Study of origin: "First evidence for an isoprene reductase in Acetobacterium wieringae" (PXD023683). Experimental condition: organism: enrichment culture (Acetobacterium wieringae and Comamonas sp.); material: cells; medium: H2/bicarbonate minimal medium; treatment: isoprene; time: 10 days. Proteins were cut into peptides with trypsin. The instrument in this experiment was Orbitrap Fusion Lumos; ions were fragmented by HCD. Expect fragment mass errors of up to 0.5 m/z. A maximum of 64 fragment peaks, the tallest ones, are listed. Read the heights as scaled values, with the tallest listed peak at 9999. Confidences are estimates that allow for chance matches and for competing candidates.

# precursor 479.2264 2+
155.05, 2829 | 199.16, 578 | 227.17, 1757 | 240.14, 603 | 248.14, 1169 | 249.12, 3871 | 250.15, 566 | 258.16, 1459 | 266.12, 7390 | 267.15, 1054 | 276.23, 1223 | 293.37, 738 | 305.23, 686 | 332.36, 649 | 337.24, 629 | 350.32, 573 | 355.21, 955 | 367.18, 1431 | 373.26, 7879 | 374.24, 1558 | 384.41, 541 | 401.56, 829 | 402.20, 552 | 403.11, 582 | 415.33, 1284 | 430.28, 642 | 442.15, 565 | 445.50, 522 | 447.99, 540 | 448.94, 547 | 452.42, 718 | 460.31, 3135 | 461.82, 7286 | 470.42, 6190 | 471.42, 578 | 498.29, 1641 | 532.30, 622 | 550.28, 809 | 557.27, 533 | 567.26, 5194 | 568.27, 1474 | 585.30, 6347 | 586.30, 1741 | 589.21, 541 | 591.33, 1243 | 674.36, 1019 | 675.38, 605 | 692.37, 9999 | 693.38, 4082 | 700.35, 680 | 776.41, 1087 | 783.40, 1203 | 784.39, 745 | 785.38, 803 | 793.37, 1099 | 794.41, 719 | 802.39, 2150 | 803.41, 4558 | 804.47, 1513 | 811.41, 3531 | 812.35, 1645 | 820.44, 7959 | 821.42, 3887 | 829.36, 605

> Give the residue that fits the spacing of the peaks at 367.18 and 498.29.
Gap of 131.11 observed, consistent with residue mass 131.04 for methionine (M).

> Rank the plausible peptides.
HQTMSPEK [99%]

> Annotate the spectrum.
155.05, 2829 n/a | 199.16, 578 n/a | 227.17, 1757 n/a | 240.14, 603 n/a | 248.14, 1169 b2-18 | 249.12, 3871 b2-17 | 250.15, 566 n/a | 258.16, 1459 y2-18 | 266.12, 7390 b2 | 267.15, 1054 n/a | 276.23, 1223 y2 | 293.37, 738 n/a | 305.23, 686 n/a | 332.36, 649 n/a | 337.24, 629 n/a | 350.32, 573 b3-17 | 355.21, 955 y3-18 | 367.18, 1431 b3 | 373.26, 7879 y3 | 374.24, 1558 y3 M+1 | 384.41, 541 n/a | 401.56, 829 n/a | 402.20, 552 n/a | 403.11, 582 n/a | 415.33, 1284 n/a | 430.28, 642 n/a | 442.15, 565 n/a | 445.50, 522 n/a | 447.99, 540 n/a | 448.94, 547 n/a | 452.42, 718 n/a | 460.31, 3135 y4 | 461.82, 7286 n/a | 470.42, 6190 prec-18^2 | 471.42, 578 n/a | 498.29, 1641 b4 | 532.30, 622 n/a | 550.28, 809 n/a | 557.27, 533 a5 | 567.26, 5194 b5-18 | 568.27, 1474 n/a | 585.30, 6347 b5 | 586.30, 1741 b5 M+1 | 589.21, 541 n/a | 591.33, 1243 y5 | 674.36, 1019 y6-18 | 675.38, 605 n/a | 692.37, 9999 y6 | 693.38, 4082 y6 M+1 | 700.35, 680 n/a | 776.41, 1087 n/a | 783.40, 1203 a7 | 784.39, 745 n/a | 785.38, 803 n/a | 793.37, 1099 b7-18 | 794.41, 719 n/a | 802.39, 2150 y7-18 | 803.41, 4558 n/a | 804.47, 1513 n/a | 811.41, 3531 b7 | 812.35, 1645 b7 M+1 | 820.44, 7959 y7 | 821.42, 3887 y7 M+1 | 829.36, 605 n/a

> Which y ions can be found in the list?
y2, y3, y4, y5, y6 and y7.

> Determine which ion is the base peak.
The m/z 692.37 peak is y6, meaning the last 6 residues (TMSPEK), charge 1+.

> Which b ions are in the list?
b2, b3, b4, b5 and b7.